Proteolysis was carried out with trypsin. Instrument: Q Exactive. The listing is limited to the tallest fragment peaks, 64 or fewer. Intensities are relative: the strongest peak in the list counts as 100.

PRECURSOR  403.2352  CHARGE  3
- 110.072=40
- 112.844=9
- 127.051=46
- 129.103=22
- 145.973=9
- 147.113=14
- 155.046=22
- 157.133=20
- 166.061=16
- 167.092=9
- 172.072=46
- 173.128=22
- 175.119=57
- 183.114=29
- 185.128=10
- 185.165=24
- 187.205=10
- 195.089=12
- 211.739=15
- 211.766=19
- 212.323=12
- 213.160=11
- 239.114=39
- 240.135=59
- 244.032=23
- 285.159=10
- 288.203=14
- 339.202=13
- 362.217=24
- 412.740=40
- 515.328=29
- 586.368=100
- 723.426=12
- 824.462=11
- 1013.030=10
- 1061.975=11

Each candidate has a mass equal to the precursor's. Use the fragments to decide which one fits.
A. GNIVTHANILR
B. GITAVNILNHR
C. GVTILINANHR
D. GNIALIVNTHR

Option: A; peptide: GNIVTHANILR.

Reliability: high
Labelled peaks:
110.072,imm(H)
155.046,b2-NH3
172.072,b2
175.119,y1
185.165,internal-IV-CO
213.160,internal-IV
239.114,internal-TH
285.159,b3
288.203,y2
362.217,y6^2
412.740,y7^2
515.328,y4
586.368,y5
723.426,y6